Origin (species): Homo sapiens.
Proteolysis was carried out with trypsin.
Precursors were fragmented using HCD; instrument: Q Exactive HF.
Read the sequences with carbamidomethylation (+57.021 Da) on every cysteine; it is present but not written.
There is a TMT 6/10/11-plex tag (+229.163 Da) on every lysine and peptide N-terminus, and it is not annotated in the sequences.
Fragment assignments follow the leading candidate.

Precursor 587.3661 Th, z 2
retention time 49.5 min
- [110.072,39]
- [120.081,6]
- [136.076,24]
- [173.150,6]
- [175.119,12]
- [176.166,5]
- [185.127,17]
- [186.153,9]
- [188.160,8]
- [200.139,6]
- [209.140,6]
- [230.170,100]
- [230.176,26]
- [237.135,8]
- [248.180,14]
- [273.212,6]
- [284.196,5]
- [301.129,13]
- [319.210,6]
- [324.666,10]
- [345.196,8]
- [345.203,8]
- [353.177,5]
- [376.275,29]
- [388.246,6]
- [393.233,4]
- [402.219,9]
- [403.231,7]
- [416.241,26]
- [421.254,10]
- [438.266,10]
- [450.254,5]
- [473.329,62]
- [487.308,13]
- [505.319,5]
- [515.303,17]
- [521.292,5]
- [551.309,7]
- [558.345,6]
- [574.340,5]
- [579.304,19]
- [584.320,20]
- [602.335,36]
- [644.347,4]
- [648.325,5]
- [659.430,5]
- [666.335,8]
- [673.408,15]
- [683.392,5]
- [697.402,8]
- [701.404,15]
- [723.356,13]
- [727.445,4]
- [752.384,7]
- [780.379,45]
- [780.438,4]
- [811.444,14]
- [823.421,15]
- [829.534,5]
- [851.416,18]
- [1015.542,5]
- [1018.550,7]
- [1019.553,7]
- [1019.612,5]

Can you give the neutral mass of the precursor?
The m/z less the proton mass (1.00728), all multiplied by 2, is 1172.718 Da.

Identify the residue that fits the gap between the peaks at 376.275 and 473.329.
The gap comes to 97.054. The residue that fits is proline (P), residue mass 97.053.

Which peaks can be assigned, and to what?
376.275  y1
473.329  y2
659.430  y4
829.534  y6
345.196  b1
402.219  b2
515.303  b3
602.335  b4
701.404  b5
584.320  b4-H2O
683.392  b5-H2O
487.308  a3
574.340  a4
673.408  a5
230.170  whole tag

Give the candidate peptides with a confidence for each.
DGLSVPK - 99%

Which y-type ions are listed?
y1, y2, y4 and y6.

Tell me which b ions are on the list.
b1, b2, b3, b4 and b5.

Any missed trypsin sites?
Zero missed sites.